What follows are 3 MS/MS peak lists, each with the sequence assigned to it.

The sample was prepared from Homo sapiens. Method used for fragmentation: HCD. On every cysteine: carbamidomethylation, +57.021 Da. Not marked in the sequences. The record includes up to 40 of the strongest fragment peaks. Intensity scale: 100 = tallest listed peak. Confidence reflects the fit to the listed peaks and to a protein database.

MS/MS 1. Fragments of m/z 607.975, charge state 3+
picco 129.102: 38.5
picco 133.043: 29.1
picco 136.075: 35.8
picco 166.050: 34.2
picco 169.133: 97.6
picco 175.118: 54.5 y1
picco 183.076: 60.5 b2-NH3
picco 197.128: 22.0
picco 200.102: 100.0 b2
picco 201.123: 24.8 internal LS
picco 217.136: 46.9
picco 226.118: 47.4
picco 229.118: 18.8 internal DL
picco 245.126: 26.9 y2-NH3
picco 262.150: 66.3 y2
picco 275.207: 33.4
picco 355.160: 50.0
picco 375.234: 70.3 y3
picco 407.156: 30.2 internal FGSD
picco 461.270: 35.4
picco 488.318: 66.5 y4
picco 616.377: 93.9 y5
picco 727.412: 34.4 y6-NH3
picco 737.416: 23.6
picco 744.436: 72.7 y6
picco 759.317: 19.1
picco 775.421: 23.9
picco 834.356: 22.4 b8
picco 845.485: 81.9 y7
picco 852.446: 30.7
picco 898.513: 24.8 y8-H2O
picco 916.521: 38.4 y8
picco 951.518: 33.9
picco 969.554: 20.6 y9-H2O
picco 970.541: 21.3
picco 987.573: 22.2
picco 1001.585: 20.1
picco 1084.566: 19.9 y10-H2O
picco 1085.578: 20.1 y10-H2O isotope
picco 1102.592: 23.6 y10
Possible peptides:
1. AQFGSDLDAATQQLLSR via the M+1 peak 90%
PTMs: none
Matched intensity: 59%
From protein: ATP synthase F(1) complex subunit alpha, mitochondrial (ATP5F1A, P25705)
Observed mass: 1820.903 Da (M+1 peak)

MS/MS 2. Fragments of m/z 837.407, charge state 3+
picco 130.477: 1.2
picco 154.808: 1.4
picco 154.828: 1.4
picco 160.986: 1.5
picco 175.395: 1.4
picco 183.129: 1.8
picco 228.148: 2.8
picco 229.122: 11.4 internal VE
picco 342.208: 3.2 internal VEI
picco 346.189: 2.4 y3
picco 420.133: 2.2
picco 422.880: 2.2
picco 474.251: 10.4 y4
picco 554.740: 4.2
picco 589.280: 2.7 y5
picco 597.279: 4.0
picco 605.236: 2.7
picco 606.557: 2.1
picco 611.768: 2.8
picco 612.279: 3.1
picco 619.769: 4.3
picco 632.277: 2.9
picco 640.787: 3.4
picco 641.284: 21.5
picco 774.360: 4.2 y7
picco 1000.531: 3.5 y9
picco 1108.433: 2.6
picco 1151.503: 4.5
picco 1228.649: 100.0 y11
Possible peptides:
1. YSCVGVFQQGRVEILANDQGNR 90%
PTMs: only the fixed ones
Matched intensity: 65%
Observed mass: 2509.199 Da

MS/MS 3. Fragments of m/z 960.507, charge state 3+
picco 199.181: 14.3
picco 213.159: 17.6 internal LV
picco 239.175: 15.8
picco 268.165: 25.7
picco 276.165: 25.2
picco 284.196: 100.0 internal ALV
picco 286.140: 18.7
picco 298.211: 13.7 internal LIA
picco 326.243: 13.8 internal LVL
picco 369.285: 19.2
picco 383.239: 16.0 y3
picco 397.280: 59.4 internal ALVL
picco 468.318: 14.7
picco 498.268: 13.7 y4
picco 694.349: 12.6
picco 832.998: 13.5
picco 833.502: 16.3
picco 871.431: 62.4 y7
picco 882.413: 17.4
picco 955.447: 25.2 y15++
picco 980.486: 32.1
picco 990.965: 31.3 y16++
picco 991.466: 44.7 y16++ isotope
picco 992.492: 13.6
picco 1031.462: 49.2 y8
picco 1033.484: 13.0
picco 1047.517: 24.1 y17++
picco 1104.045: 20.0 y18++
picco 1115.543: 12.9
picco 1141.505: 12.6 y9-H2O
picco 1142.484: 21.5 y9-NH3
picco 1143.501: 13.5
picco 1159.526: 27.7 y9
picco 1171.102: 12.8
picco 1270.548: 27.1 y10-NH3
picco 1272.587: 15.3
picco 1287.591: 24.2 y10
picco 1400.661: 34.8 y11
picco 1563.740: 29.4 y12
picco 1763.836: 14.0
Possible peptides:
1. NFKALVLIAFAQYLQQCPFEDHVK 90%
PTMs: only the fixed ones
Matched intensity: 68%
From protein: Albumin (ALB, P02768)
Observed mass: 2878.499 Da